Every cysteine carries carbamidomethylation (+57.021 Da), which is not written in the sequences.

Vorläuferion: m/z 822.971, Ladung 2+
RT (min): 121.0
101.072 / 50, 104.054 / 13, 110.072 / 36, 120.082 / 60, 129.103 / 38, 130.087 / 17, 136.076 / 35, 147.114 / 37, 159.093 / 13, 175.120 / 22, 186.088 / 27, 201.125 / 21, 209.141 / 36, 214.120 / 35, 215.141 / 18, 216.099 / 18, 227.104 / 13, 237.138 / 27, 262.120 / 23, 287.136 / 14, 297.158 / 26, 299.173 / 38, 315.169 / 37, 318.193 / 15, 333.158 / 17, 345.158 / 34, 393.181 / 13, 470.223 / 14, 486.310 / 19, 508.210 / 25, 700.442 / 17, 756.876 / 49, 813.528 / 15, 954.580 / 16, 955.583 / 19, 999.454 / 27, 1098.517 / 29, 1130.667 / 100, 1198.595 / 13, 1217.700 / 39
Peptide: VNTLSPGYILTPLTR, 99%
PTMs: none | Matched intensity: 31% | Bonds covered: 8 of 14 | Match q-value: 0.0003 | Taxon: Candida albicans | Precursor neutral mass: 1643.927 Da | Order not fixed by the main ion series: V1-N2, P6-Y8, L10-T11, P12-T14
What each peak is: 136.076 (immonium Y), 175.120 (y1), 214.120 (b2), 297.158 (b3-H2O), 315.169 (b3), 486.310 (y4), 700.442 (y6), 813.528 (y7), 1130.667 (y10), 1217.700 (y11)

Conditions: Sampled organism(s): Candida albicans. The sample: material: isolated mitochondria; extract: FASP trypsin digest. The proteins had been digested by trypsin. Recorded with HCD fragmentation (instrument: LTQ Orbitrap Elite).